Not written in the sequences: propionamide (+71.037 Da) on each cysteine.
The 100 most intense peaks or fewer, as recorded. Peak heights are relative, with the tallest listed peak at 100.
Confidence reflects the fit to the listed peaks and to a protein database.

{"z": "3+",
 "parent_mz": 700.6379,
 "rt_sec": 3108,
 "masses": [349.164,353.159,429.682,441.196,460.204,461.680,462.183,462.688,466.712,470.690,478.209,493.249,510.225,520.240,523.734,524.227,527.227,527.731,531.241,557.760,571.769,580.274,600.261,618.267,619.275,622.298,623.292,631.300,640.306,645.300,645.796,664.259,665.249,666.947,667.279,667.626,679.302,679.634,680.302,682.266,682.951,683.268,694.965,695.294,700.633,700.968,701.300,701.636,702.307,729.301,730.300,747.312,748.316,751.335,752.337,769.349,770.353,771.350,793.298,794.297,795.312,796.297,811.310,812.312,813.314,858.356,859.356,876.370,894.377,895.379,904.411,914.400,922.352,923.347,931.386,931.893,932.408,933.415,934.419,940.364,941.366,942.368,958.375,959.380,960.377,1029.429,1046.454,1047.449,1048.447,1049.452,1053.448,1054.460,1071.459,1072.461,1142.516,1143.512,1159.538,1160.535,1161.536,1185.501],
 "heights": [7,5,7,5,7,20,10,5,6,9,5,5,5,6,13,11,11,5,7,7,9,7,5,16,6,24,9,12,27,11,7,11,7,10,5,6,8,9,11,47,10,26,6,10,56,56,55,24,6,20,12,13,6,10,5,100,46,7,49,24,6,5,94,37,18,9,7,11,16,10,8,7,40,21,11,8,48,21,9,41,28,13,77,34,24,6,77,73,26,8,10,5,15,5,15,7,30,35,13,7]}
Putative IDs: no confident match
Observed mass: 2098.892 Da

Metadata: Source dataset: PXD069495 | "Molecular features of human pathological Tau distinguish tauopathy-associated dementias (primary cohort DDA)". The biological source of the sample is Homo sapiens. Experimental condition: material: cerebral cortex; clinical group: chronic traumatic encephalopathy; extract: sarkosyl-insoluble fraction. Protease: trypsin. Instrument: timsTOF Pro.